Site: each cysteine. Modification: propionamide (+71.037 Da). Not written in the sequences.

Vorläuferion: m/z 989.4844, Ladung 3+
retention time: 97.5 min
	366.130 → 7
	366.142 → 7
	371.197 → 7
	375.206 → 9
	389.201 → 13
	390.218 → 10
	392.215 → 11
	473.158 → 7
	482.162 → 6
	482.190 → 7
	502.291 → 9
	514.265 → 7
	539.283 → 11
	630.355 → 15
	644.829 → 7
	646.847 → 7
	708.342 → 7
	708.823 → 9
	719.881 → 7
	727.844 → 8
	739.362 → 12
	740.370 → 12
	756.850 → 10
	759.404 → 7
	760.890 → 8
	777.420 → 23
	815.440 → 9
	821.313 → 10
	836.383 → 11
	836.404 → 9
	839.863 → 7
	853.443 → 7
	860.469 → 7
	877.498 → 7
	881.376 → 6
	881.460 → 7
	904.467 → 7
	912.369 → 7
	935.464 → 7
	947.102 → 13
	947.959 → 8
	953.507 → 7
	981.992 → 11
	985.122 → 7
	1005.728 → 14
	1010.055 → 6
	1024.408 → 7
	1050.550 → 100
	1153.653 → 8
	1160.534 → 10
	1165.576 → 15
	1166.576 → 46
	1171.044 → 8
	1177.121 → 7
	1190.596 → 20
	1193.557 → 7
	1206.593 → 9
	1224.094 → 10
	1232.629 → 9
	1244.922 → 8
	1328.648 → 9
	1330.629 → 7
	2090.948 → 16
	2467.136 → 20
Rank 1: SSLTIQFVEGQFVDSYDPTIENTFTK
Assignment confidence: 0.90
Could also be: none in contention
Modifications: none | Elemental formula: C134H200N30O46 | Calculated mass: 2965.4233 Da | Precursor mass error: +2.7 ppm | Intensity explained: 42% | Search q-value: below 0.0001 | From protein: GTP-binding protein Rheb (RHEB, Q15382) | Location: 20-45
Fragment ions:
366.130  internal DSY
371.197  b4-H2O
375.206  internal QFV
389.201  b4
502.291  b5
630.355  b6
708.342  y12++
739.362  y6
756.850  y13-H2O++
759.404  b7-H2O
777.420  b7
953.507  y8
1050.550  y9
1160.534  y20-NH3++
1165.576  y10
1190.596  b11
1224.094  y21-H2O++
1328.648  y11
2090.948  y18

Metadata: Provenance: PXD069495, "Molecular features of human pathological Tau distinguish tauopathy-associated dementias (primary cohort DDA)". Origin (species): Homo sapiens. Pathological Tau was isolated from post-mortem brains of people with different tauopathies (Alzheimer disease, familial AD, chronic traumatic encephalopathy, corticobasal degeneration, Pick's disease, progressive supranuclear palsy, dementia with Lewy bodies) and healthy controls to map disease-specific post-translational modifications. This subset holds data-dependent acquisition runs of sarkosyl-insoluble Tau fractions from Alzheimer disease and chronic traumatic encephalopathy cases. Recorded for this sample: material: cerebral cortex; clinical group: Alzheimer disease; extract: sarkosyl-insoluble fraction. The proteins underwent trypsin digestion. Source instrument: timsTOF Pro.